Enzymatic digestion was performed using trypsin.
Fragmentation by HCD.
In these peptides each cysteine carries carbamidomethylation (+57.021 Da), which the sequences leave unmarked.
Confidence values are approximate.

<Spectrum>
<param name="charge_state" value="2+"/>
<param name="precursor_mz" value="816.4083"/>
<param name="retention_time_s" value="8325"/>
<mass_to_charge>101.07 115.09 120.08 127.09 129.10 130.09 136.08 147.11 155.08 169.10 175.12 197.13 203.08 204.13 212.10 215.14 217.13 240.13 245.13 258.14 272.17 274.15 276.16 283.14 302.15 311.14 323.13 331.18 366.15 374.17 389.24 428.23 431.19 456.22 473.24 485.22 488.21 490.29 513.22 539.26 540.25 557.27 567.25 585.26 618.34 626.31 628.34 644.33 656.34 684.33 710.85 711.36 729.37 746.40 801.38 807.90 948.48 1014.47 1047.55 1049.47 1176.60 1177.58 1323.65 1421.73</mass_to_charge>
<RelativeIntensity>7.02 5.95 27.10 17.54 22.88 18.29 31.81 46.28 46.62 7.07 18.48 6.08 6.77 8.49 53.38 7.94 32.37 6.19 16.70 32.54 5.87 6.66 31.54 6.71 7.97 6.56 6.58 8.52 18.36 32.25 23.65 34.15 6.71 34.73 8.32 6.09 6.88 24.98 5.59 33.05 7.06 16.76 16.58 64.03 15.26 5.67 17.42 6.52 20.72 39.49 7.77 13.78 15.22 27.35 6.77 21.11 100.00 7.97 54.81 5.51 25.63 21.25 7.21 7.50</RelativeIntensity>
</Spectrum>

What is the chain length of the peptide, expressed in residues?
15 residues.

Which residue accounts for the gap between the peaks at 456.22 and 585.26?
The spacing comes out at 129.04. That corresponds to glutamate (E), residue mass 129.04.

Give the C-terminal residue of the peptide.
Lysine [K].

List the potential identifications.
{"PGGPFEVMAQQTLEK": "confident"}

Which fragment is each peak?
| m/z | ion |
|---|---|
| 101.07 | imm(Q) |
| 120.08 | imm(F) |
| 127.09 | a2 |
| 129.10 | y1-H2O |
| 130.09 | y1-NH3 |
| 147.11 | y1 |
| 155.08 | b2 |
| 197.13 | internal-TL-H2O |
| 203.08 | internal-MA |
| 212.10 | b3 |
| 215.14 | internal-TL |
| 217.13 | internal-PF-CO |
| 245.13 | internal-PF |
| 258.14 | y2-H2O |
| 276.16 | y2 |
| 302.15 | internal-GPF |
| 374.17 | internal-PFE |
| 389.24 | y3 |
| 428.23 | a5 |
| 431.19 | internal-GPFE |
| 456.22 | b5 |
| 473.24 | internal-PFEV |
| 490.29 | y4 |
| 557.27 | a6 |
| 567.25 | b6-H2O |
| 585.26 | b6 |
| 656.34 | a7 |
| 684.33 | b7 |
| 710.85 | y12(2+) |
| 729.37 | y6-NH3 |
| 746.40 | y6 |
| 807.90 | precursor-NH3(2+) |
| 948.48 | y8 |
| 1014.47 | b10 |
| 1047.55 | y9 |
| 1176.60 | y10 |
| 1323.65 | y11 |

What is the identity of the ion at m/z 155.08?
Identity of m/z 155.08: b2 - the first 2 residues (PG), charge 1+.

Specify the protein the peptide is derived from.
Sialate O-acetylesterase (SIAE, Q9HAT2), residues 91 to 105.

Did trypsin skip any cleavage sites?
It has none.